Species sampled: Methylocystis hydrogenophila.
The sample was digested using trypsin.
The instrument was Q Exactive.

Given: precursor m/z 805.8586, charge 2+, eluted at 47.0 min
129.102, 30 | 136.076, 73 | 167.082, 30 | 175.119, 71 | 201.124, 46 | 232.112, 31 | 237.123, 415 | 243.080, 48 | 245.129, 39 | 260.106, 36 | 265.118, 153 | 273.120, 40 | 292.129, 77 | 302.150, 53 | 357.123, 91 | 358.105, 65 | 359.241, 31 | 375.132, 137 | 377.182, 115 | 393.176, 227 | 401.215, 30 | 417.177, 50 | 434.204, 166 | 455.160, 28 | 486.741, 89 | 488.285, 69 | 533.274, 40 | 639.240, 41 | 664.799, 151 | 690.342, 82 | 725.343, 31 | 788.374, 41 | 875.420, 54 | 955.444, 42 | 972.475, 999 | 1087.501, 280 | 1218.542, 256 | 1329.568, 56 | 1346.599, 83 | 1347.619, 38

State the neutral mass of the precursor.
1609.703 Da, found by subtracting 1.00728 from the m/z and multiplying the difference by 2.

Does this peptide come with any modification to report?
Modifications to report: none.

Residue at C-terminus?
R, that is, arginine.

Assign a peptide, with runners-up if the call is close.
TYQMDPANSDEALR
Match probability: 99%

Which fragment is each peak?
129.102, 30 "?" | 136.076, 73 "imm(Y)" | 167.082, 30 "?" | 175.119, 71 "y1" | 201.124, 46 "?" | 232.112, 31 "int. QM-CO" | 237.123, 415 "a2" | 243.080, 48 "?" | 245.129, 39 "?" | 260.106, 36 "int. QM" | 265.118, 153 "b2" | 273.120, 40 "int. ANS" | 292.129, 77 "int. YQ" | 302.150, 53 "?" | 357.123, 91 "?" | 358.105, 65 "?" | 359.241, 31 "y3" | 375.132, 137 "int. QMD" | 377.182, 115 "?" | 393.176, 227 "b3" | 401.215, 30 "?" | 417.177, 50 "?" | 434.204, 166 "?" | 455.160, 28 "?" | 486.741, 89 "y9²⁺" | 488.285, 69 "y4" | 533.274, 40 "?" | 639.240, 41 "b5" | 664.799, 151 "y12-H2O²⁺" | 690.342, 82 "y6" | 725.343, 31 "?" | 788.374, 41 "?" | 875.420, 54 "y8" | 955.444, 42 "y9-NH3" | 972.475, 999 "y9" | 1087.501, 280 "y10" | 1218.542, 256 "y11" | 1329.568, 56 "y12-NH3" | 1346.599, 83 "y12" | 1347.619, 38 "?"